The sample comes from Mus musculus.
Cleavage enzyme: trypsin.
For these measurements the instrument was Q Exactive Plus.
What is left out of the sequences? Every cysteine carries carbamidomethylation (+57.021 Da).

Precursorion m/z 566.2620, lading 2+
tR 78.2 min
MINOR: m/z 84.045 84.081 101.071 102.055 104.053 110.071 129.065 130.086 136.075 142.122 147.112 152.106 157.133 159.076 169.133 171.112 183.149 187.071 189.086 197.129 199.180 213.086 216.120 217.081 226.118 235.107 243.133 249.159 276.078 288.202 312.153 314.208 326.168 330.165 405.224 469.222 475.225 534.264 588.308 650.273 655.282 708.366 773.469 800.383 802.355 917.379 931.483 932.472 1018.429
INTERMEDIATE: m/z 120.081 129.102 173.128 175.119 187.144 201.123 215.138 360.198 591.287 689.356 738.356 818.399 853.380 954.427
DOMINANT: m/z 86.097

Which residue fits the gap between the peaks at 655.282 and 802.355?
For a gap of 147.073, the match is phenylalanine (F), with residue mass 147.068.

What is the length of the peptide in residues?
9 amino acid residues.

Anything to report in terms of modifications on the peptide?
Yes. On the peptide: oxidation on M8.

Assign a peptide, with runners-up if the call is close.
#1 ITDFGEFM(+15.99)R (prob. 0.99)

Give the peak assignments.
- immonium L/I, 86.097
- y7-CH4SO, 853.380
- a2, 187.144
- b2, 215.138
- immonium F, 120.081
- y6-CH4SO, 738.356
- y1, 175.119
- y8-CH4SO, 954.427
- y5-CH4SO, 591.287
- y5, 655.282
- y7, 917.379
- y6, 802.355
- immonium E-H2O, 84.045
- b2-H2O, 197.129
- immonium E, 102.055
- TD internal, 217.081
- y8, 1018.429
- b3-H2O, 312.153
- y3-CH4SO, 405.224
- b3, 330.165
- y3, 469.222
- y4-CH4SO, 534.264
- immonium M, 104.053
- GE-CO internal, 159.076
- GE internal, 187.071
- TD-CO internal, 189.086

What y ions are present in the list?
y1, y3, y5, y6, y7 and y8.

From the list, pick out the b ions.
b2 and b3.